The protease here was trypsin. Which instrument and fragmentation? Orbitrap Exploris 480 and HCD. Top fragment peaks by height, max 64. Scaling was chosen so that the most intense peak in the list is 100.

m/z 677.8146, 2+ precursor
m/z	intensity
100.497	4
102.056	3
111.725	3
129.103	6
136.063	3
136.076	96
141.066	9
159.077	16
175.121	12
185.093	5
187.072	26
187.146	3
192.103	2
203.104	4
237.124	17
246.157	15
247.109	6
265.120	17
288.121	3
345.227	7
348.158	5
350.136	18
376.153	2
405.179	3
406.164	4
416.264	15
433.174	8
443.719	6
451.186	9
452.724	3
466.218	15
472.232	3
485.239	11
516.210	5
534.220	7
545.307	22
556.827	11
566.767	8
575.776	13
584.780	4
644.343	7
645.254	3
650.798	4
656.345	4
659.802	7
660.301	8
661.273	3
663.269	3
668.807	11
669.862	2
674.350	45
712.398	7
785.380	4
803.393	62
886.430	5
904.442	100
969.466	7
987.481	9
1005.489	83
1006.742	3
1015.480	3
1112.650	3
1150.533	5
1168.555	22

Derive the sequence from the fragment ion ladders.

Given a precursor m/z of 677.8146 and a charge of 2+, the neutral mass equals 1353.615 Da.

Series: y; read from: C-terminus; start: water plus a proton (19.018):
y1 175.121: +156.103 = R
y2 246.157: +71.036 = A
y3 345.227: +99.070 = V
y4 416.264: +71.037 = A
y5 545.307: +129.043 = E
y6 674.350: +129.043 = E
y7 803.393: +129.043 = E
y8 904.442: +101.049 = T
y9 1005.489: +101.047 = T
y10 1168.555: +163.066 = Y
MH+ minus the last y ion: 186.07 = a mass that would fit W, or A + D, or E + G

Reading from the N-terminal end, the b series starts at a proton (1.007):
b ion 187.072: +186.065 = a mass that would fit W, or A + D, or E + G
b ion 350.136: +163.064 = Y
b ion 451.186: +101.050 = T

Partial sequence: <186.065>YTTEEEAVAR.

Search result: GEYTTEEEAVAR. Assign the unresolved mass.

186.065 = GE (calculated 186.064)
The whole peptide comes to 1353.605 Da, against 1353.615 measured.

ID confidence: 99%
Annotated peaks:
* 102.06 = imm E
* 136.08 = imm Y
* 159.08 = a2+
* 175.12 = y1+
* 185.09 = int. TT-H2O
* 187.07 = b2+
* 203.10 = int. TT
* 237.12 = int. YT-CO
* 246.16 = y2+
* 247.11 = int. YT-H2O
* 265.12 = int. YT
* 345.23 = y3+
* 350.14 = b3+
* 416.26 = y4+
* 433.17 = b4-H2O+
* 443.72 = y8-H2O++
* 451.19 = b4+
* 452.72 = y8++
* 534.22 = b5-H2O+
* 545.31 = y5+
* 575.78 = y10-H2O++
* 584.78 = y10++
* 656.35 = y6-H2O+
* 663.27 = b6-H2O+
* 668.81 = p-H2O++
* 674.35 = y6+
* 785.38 = y7-H2O+
* 803.39 = y7+
* 886.43 = y8-H2O+
* 904.44 = y8+
* 987.48 = y9-H2O+
* 1005.49 = y9+
* 1150.53 = y10-H2O+
* 1168.56 = y10+